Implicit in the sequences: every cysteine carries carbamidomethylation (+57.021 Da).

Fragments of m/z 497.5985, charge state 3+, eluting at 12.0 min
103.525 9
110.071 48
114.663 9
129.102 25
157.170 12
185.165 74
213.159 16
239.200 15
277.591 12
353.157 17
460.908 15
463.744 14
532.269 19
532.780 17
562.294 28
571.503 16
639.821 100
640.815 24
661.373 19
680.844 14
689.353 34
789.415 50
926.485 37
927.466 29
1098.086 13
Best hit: IVSQHHGAVSVSNR, 0.99
Mods: none
Intensity explained: 71%
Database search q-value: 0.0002
Measured neutral mass: 1489.774 Da
Residues whose order the peaks leave open: S3-Q4, G7-A8, S10-R14
Peak identities:
* 639.821 = y12++
* 185.165 = a2
* 789.415 = y8
* 110.071 = imm(H)
* 926.485 = y9
* 689.353 = y13++
* 562.294 = y5
* 661.373 = y6
* 532.269 = y10++
* 353.157 = internal SQH
* 213.159 = b2
* 463.744 = y9++
* 680.844 = y13-NH3++

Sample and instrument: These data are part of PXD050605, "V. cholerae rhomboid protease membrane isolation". In terms of species, the sample is from Vibrio cholerae O1 biovar El Tor str. N16961. The sample: strain: N16961; material: membrane fraction; fraction: gel band 10. Proteolysis: trypsin. Instrument | Orbitrap Fusion Lumos.